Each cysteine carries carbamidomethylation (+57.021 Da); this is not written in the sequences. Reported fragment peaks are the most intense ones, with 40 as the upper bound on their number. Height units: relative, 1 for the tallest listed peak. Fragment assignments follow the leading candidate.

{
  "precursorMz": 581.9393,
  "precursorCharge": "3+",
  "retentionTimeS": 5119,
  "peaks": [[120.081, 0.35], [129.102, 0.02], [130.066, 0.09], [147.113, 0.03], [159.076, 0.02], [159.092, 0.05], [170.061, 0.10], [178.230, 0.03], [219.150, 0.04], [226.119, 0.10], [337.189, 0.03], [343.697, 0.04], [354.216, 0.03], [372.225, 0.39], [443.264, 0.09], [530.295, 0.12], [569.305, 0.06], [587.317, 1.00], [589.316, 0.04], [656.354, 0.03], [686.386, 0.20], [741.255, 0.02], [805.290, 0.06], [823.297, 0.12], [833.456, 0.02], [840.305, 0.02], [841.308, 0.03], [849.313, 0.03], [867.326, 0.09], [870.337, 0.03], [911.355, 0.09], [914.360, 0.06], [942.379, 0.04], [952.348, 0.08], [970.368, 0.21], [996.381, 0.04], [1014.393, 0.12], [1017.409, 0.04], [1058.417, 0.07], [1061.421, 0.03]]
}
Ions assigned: 587.32 (y6), 372.23 (y3), 120.08 (imm F), 686.39 (y7), 530.30 (y5), 226.12 (int(PQ)), 911.36 (b8), 443.26 (y4), 1058.42 (b9), 569.31 (y6-18), 159.09 (imm W), 343.70 (y7(2+)), 147.11 (y1), 354.22 (y3-18), 159.08 (b2), 129.10 (y1-18), 833.46 (y8)
Hits:
1. GTWTLELGFVGSAPQK and an iron(III) ion in place of three protons (+52.911 Da), position not fixed by the fragments (90%)
Protein match: Neuroendocrine convertase 2 (Pcsk2, P21661)
Organism: Mus musculus

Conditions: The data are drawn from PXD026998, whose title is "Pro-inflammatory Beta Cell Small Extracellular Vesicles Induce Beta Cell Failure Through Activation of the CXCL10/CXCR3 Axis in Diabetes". The sample comes from Mus musculus. The sample: strain: MIN6; material: small extracellular vesicles from beta cells. Digestion was done with trypsin. The spectra come from Orbitrap Fusion Lumos, and fragmentation was by HCD.